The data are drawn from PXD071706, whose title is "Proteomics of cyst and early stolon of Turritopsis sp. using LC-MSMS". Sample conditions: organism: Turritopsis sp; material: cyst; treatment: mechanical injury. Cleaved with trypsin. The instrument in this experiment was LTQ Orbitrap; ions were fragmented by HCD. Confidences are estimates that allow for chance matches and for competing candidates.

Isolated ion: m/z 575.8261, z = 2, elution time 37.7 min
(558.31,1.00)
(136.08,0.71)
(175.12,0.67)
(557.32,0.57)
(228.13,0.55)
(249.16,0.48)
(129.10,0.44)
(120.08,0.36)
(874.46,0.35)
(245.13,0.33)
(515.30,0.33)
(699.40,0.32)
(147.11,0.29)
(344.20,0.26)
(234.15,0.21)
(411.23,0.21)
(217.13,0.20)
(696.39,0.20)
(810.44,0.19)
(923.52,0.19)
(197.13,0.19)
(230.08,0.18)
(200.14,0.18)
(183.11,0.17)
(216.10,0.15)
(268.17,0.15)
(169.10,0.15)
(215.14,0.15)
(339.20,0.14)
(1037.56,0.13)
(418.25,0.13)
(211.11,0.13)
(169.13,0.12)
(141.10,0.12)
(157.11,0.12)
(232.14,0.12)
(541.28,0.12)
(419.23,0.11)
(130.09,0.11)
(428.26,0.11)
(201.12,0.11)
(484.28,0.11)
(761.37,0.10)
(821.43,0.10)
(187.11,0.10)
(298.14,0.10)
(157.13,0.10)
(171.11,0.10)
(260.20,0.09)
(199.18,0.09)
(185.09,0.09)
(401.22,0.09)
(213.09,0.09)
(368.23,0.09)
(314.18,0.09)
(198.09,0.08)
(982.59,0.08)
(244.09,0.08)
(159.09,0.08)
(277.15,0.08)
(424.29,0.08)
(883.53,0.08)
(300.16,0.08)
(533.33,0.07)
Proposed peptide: LNLNYTVVSK (99%)
Mods: none
Theoretical neutral mass: 1149.6394 Da
Precursor error: -1.5 ppm
Intensity explained: 27%
Backbone bonds with an ion: 7 of 9
Order taken from the database: T6-V8
Ion assignments:
(558.31,1.00) [none]
(136.08,0.71) [imm Y]
(175.12,0.67) [none]
(557.32,0.57) [none]
(228.13,0.55) [b2]
(249.16,0.48) [none]
(129.10,0.44) [y1-H2O]
(120.08,0.36) [none]
(874.46,0.35) [none]
(245.13,0.33) [none]
(515.30,0.33) [none]
(699.40,0.32) [none]
(147.11,0.29) [y1]
(344.20,0.26) [none]
(234.15,0.21) [y2]
(411.23,0.21) [none]
(217.13,0.20) [none]
(696.39,0.20) [y6]
(810.44,0.19) [y7]
(923.52,0.19) [y8]
(197.13,0.19) [none]
(230.08,0.18) [none]
(200.14,0.18) [a2]
(183.11,0.17) [none]
(216.10,0.15) [none]
(268.17,0.15) [none]
(169.10,0.15) [none]
(215.14,0.15) [none]
(339.20,0.14) [none]
(1037.56,0.13) [y9]
(418.25,0.13) [none]
(211.11,0.13) [b2-NH3]
(169.13,0.12) [none]
(141.10,0.12) [none]
(157.11,0.12) [none]
(232.14,0.12) [none]
(541.28,0.12) [none]
(419.23,0.11) [none]
(130.09,0.11) [y1-NH3]
(428.26,0.11) [none]
(201.12,0.11) [none]
(484.28,0.11) [none]
(761.37,0.10) [none]
(821.43,0.10) [none]
(187.11,0.10) [none]
(298.14,0.10) [none]
(157.13,0.10) [none]
(171.11,0.10) [none]
(260.20,0.09) [none]
(199.18,0.09) [none]
(185.09,0.09) [none]
(401.22,0.09) [none]
(213.09,0.09) [none]
(368.23,0.09) [none]
(314.18,0.09) [none]
(198.09,0.08) [none]
(982.59,0.08) [none]
(244.09,0.08) [none]
(159.09,0.08) [none]
(277.15,0.08) [none]
(424.29,0.08) [none]
(883.53,0.08) [none]
(300.16,0.08) [none]
(533.33,0.07) [y5]
Apparently also in the isolation window: APVAIPAGVEVK/2 at m/z 575.85, with b2 169.10, b3 268.17, b4 339.20, y7 699.40, y9 883.53, y10 982.59